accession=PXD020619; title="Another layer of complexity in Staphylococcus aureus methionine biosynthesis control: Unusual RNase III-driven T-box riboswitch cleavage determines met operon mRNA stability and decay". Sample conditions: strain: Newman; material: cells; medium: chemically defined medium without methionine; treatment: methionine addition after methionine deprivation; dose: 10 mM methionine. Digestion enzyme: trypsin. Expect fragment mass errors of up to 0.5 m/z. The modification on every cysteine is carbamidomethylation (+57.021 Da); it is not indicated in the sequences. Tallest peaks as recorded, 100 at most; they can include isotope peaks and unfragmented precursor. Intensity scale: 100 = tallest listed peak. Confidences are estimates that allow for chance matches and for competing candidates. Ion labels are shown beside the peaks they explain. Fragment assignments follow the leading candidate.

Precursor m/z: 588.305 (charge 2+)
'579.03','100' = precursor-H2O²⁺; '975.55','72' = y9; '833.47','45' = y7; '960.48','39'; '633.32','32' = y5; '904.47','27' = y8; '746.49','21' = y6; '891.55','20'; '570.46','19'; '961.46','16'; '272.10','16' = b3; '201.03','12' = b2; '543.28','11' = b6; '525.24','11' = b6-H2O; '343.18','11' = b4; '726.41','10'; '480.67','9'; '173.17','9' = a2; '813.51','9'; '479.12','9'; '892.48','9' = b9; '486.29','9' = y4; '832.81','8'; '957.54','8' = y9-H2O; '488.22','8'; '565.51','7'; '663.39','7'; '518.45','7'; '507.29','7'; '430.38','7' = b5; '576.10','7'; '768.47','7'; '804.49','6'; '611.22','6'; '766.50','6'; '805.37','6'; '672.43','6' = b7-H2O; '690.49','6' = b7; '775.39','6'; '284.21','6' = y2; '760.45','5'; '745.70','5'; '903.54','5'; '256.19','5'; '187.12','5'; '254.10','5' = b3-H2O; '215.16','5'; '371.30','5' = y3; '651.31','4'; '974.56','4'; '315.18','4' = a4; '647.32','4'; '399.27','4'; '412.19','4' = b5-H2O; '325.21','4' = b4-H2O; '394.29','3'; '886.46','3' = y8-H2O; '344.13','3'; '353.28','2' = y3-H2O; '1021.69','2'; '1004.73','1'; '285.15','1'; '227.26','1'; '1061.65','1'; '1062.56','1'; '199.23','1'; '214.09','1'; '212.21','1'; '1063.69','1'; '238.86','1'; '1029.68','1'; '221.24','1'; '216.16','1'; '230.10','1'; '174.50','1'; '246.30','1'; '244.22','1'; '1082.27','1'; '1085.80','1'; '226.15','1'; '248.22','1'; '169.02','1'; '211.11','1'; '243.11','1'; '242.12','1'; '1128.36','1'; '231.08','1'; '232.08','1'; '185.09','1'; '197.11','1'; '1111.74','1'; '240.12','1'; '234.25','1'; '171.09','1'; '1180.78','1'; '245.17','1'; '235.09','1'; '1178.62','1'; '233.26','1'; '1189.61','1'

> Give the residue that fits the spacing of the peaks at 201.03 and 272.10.
The residue matching the gap of 71.07 is alanine (A), residue mass 71.04.

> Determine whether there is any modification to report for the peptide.
Yes. What should be reported: a heavy SILAC label on K11.

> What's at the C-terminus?
Lysine, K.

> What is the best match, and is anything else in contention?
SLAASLFDSEK(+8)
Certainty: 0.99

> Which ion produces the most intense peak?
m/z 579.03, ion precursor-H2O²⁺, the whole peptide after loss of water.